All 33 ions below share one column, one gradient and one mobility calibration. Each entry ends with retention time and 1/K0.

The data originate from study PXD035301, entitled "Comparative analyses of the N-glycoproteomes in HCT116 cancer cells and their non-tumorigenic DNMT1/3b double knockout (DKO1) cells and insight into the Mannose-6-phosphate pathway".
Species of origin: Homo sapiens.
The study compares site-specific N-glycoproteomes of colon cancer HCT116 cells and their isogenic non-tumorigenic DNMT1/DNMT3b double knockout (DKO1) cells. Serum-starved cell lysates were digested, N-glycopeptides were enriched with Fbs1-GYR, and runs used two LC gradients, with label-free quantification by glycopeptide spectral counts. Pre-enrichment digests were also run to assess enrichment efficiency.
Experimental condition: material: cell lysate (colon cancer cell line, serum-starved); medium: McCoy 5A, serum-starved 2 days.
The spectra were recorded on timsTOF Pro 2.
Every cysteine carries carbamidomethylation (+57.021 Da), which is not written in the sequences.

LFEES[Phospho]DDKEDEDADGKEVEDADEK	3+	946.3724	21.3	0.976
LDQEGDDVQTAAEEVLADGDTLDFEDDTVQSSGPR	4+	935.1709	48.9	1.100
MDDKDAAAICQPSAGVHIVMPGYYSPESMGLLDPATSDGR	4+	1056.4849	45.0	0.990
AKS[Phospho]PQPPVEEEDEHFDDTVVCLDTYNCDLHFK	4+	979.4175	39.9	1.042
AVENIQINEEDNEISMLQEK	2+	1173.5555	36.1	1.243
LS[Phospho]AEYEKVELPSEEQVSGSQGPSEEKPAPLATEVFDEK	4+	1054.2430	39.3	0.975
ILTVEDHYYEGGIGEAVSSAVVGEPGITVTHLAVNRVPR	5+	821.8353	42.6	1.009
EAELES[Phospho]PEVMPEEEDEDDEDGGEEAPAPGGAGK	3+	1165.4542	32.8	1.081
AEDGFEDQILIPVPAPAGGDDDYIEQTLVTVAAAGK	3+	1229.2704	51.8	1.242
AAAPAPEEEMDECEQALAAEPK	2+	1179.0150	31.5	1.272
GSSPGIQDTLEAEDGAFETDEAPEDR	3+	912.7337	35.8	0.988
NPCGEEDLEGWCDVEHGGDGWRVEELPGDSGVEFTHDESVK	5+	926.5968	39.0	1.096
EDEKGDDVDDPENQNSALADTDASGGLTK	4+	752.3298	23.8	0.976
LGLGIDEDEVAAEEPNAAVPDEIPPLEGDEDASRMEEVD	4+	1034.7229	48.4	1.207
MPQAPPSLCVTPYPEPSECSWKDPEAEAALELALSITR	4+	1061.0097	50.8	1.143
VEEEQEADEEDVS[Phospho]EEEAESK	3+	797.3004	19.1	0.884
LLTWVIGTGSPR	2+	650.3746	37.6	0.939
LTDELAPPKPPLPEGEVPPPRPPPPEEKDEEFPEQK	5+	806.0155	32.5	1.057
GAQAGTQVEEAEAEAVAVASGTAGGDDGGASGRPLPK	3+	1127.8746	37.9	1.311
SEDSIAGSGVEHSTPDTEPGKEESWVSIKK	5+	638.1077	23.7	0.904
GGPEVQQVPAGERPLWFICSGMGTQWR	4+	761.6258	44.5	0.972
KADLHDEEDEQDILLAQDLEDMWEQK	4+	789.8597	47.1	0.849
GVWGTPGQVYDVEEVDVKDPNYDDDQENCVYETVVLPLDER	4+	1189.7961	48.3	1.092
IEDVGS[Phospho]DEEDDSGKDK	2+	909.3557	11.7	1.060
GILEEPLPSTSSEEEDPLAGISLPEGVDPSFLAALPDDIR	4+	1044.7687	52.1	1.205
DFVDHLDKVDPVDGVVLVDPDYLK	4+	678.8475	47.5	0.921
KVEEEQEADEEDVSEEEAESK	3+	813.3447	15.1	0.889
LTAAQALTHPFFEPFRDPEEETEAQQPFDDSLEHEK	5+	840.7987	41.6	1.045
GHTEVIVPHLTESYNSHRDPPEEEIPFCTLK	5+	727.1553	32.8	0.896
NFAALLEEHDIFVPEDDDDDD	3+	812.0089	49.3	0.915
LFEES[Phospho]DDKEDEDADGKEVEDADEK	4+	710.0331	21.3	0.940
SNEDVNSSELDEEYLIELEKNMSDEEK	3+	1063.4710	44.0	1.190
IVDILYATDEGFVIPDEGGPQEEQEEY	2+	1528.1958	50.6	1.395